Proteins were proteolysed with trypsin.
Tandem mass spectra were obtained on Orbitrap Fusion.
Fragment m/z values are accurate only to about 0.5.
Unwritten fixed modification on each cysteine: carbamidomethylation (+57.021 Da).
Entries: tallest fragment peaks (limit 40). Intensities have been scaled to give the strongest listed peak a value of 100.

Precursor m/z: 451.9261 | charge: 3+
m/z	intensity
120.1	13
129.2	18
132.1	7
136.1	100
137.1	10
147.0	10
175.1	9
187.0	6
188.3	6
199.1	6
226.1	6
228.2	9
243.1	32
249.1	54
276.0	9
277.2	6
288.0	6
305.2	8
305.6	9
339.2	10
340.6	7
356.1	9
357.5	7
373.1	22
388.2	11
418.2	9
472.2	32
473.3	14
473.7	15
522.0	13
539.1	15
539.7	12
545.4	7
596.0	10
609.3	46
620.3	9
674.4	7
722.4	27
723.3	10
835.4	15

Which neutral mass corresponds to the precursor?
With 1.00728 as the proton mass, (m/z − 1.00728) × 3 = 1352.756 Da.

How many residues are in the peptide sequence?
Peptide length = 11 residues.

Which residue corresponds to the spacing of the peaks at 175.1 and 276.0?
That is a gap of 100.9, so it matches threonine (T) (residue mass 101.0).

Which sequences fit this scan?
YLNQILHVPTR - 0.99

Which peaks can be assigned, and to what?
ion	m/z
y1	175.1
y2	276.0
y3²⁺	187.0
y4	472.2
y5	609.3
y5²⁺	305.6
y6	722.4
y7	835.4
y7²⁺	418.2
y9²⁺	539.1
y10²⁺	596.0
y3-NH3	356.1
a2	249.1
immonium Y	136.1
y4 M+1	473.3
y6 M+1	723.3

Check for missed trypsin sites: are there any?
No missed cleavages.

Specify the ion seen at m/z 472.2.
For m/z 472.2, the assignment is y4: the last 4 residues (VPTR), charge 1+.

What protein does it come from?
(thale cress) hypothetical protein (AT9943_LOCUS21182, A0A7G2FGE0), residues 96 to 106; number of other genes with the same peptide: 7.